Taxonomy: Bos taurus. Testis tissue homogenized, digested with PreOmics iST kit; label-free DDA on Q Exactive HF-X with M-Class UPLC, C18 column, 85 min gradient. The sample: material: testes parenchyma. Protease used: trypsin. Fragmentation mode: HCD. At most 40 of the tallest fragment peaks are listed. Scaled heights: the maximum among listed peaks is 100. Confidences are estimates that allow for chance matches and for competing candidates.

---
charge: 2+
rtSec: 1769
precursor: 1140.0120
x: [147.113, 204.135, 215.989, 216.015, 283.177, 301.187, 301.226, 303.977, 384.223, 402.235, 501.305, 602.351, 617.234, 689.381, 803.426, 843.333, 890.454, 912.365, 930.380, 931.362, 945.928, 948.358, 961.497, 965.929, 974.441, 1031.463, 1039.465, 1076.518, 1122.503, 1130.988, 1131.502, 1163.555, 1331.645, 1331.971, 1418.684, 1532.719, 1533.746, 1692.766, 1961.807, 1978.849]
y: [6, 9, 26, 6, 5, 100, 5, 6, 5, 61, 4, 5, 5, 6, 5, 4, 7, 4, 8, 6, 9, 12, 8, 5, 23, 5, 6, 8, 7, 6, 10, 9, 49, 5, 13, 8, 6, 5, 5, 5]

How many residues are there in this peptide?
A total of 23 residues.

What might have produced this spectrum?
- TTEGPTC(+57.02)NSPASDASNSTVTPGK: 0.99

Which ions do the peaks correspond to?
147.113 y1 | 204.135 y2 | 283.177 y3-H2O | 301.187 y3 | 384.223 y4-H2O | 402.235 y4 | 501.305 y5 | 602.351 y6 | 689.381 y7 | 803.426 y8 | 843.333 b8-H2O | 890.454 y9 | 945.928 y19^2 | 961.497 y10 | 965.929 y20-NH3^2 | 974.441 y20^2 | 1076.518 y11 | 1131.502 prec-NH3^2 | 1163.555 y12 | 1331.645 y14 | 1418.684 y15 | 1532.719 y16 | 1692.766 y17 | 1961.807 b20-NH3 | 1978.849 b20

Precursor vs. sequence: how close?
Error +3.3 ppm vs. calculated m/z 1140.0082.

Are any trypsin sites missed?
It has none.

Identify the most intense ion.
It is y3 at m/z 301.187: the last 3 residues (PGK), charge 1+.

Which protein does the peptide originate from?
Double-stranded RNA-specific adenosine deaminase (ADAR, A0AAA9S255), residues 411 to 433.